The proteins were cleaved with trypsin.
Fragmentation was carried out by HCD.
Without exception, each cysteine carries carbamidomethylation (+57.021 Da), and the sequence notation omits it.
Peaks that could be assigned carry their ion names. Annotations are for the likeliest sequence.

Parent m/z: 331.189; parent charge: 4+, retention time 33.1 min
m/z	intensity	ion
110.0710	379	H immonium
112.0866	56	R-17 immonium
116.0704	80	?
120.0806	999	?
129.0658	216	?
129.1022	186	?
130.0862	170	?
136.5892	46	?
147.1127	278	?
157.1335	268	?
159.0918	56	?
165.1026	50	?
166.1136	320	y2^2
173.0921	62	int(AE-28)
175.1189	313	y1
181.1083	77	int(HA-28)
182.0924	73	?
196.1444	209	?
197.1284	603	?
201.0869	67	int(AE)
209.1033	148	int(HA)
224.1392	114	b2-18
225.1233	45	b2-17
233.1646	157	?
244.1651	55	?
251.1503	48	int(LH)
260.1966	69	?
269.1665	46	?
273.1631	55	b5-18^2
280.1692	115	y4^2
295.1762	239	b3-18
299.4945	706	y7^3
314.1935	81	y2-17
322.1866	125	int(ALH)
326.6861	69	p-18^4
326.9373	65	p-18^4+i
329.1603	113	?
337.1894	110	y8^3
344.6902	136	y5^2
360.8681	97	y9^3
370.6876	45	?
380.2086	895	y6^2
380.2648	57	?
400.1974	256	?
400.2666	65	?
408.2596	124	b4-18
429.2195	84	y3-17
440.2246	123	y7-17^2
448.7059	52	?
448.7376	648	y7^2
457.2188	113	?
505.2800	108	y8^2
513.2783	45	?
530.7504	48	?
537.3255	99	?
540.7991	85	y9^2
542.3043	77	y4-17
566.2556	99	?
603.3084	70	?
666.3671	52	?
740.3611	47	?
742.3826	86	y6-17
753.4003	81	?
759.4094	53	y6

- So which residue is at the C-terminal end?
  Arginine, R.

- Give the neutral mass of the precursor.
  Result 1320.727 Da; calc: (m/z − 1.00728) × 4.

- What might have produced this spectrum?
  QIALHAELDRR
Match confidence: 0.99
Next best: none in contention